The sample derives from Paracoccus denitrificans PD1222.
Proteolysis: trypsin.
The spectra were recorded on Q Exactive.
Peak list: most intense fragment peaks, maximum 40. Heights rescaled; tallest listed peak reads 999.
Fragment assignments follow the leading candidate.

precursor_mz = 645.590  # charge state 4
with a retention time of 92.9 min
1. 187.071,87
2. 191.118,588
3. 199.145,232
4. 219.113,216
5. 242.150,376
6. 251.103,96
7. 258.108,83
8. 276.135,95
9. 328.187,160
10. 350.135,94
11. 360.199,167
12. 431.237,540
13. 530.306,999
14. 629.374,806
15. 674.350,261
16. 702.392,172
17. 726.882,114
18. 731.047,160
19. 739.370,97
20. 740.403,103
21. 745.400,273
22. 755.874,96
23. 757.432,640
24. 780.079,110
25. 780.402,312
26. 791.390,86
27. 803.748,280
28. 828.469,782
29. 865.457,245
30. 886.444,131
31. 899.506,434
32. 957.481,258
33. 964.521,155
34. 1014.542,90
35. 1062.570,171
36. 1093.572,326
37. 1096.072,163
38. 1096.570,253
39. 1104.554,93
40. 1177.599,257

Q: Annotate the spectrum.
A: int(GE) 187.071 | int(AF-CO) 191.118 | int(VV) 199.145 | int(AF) 219.113 | b3 242.150 | int(GEA) 258.108 | int(AFG) 276.135 | int(DYA) 350.135 | y3 360.199 | y4 431.237 | y5 530.306 | y6 629.374 | y13(2+) 726.882 | y20(3+) 731.047 | y7-NH3 740.403 | y7 757.432 | y22(3+) 803.748 | y8 828.469 | y9 899.506 | y10 1062.570 | y20(2+) 1096.072 | y20(2+) 13C 1096.570 | y11 1177.599

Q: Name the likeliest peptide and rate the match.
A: AVAFGEALRPDFKDYAAQVVANAR
P(correct): 99%

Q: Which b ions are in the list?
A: b3.

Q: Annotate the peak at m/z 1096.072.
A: That peak, m/z 1096.072, is y20(2+): the last 20 residues (GEALRPDFKDYAAQVVANAR), charge 2+.